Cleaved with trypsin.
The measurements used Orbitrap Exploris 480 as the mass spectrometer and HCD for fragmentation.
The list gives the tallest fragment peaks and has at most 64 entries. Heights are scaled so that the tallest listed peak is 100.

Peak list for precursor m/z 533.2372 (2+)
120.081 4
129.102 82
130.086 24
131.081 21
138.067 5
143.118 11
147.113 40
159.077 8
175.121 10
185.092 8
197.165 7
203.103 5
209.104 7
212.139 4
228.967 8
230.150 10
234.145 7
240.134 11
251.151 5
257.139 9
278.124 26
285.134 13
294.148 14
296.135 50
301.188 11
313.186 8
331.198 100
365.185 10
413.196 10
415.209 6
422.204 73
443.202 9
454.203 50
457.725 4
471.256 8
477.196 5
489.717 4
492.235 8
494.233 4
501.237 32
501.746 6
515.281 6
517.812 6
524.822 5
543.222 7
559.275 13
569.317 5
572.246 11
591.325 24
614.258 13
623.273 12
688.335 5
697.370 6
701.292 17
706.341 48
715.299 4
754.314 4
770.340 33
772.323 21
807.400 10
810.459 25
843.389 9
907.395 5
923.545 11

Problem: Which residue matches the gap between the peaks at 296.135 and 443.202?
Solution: Subtraction gives 147.067, which matches the residue mass of phenylalanine (F) (147.068).

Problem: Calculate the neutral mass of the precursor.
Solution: Subtract 1.00728 from the m/z and multiply the result by 2: 1064.460 Da.

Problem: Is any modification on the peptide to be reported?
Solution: Modified: yes (oxidation on M8).

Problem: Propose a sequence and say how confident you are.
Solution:
#1 SAHFEEAM(+15.99)K (99%)

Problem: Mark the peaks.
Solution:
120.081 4 imm(F)
129.102 82 y1-H2O
130.086 24 y1-NH3
131.081 21 a2
138.067 5 unassigned
143.118 11 unassigned
147.113 40 y1
159.077 8 b2
175.121 10 unassigned
185.092 8 unassigned
197.165 7 unassigned
203.103 5 unassigned
209.104 7 unassigned
212.139 4 unassigned
228.967 8 unassigned
230.150 10 y2-CH4SO
234.145 7 unassigned
240.134 11 unassigned
251.151 5 unassigned
257.139 9 unassigned
278.124 26 b3-H2O
285.134 13 unassigned
294.148 14 y2
296.135 50 b3
301.188 11 y3-CH4SO
313.186 8 unassigned
331.198 100 unassigned
365.185 10 y3
413.196 10 unassigned
415.209 6 a4
422.204 73 y7-CH4SO^2
443.202 9 b4
454.203 50 y7^2
457.725 4 y8-CH4SO^2
471.256 8 unassigned
477.196 5 y4-NH3
489.717 4 y8^2
492.235 8 unassigned
494.233 4 y4
501.237 32 parent-CH4SO^2
501.746 6 unassigned
515.281 6 unassigned
517.812 6 unassigned
524.822 5 unassigned
543.222 7 int(HFEE)
559.275 13 y5-CH4SO
569.317 5 unassigned
572.246 11 b5
591.325 24 unassigned
614.258 13 unassigned
623.273 12 y5
688.335 5 unassigned
697.370 6 unassigned
701.292 17 b6
706.341 48 y6-CH4SO
715.299 4 unassigned
754.314 4 b7-H2O
770.340 33 y6
772.323 21 b7
807.400 10 unassigned
810.459 25 unassigned
843.389 9 unassigned
907.395 5 y7
923.545 11 unassigned

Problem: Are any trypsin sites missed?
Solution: No missed cleavages.

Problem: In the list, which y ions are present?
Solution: y1, y2, y3, y4, y5, y6, y7 and y8.